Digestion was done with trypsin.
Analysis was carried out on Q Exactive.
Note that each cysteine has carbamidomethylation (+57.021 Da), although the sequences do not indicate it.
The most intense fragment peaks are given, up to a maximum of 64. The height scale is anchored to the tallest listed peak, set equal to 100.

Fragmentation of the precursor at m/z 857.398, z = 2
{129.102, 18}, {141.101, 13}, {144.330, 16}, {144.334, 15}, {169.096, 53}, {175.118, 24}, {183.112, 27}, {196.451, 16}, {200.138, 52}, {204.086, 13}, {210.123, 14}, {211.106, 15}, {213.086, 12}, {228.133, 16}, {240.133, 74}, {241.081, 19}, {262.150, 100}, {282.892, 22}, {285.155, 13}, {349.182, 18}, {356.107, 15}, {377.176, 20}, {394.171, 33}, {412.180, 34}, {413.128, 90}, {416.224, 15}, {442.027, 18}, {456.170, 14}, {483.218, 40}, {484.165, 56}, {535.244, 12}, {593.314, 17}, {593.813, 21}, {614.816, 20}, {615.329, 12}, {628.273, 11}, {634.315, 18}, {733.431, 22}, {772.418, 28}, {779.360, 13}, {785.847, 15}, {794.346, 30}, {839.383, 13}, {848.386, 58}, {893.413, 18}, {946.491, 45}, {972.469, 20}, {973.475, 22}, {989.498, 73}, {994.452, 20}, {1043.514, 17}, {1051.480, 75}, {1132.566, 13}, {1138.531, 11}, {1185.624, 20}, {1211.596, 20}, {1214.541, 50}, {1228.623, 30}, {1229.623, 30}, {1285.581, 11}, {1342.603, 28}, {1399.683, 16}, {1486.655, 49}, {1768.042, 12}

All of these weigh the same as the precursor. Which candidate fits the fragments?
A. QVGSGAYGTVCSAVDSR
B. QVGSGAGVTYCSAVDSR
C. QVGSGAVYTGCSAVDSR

A.

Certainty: 99%
Identified fragments: y1 (175.118), y2 (262.150), y3 (377.176), y6 (634.315), y7 (794.346), y8 (893.413), y9 (994.452), y10 (1051.480), y11 (1214.541), y12 (1285.581), y13 (1342.603), y15 (1486.655), b2 (228.133), b3 (285.155), b2-H2O (210.123), b2-NH3 (211.106), b5-NH3 (412.180), b6-NH3 (483.218), a2 (200.138), precursor-H2O++ (848.386)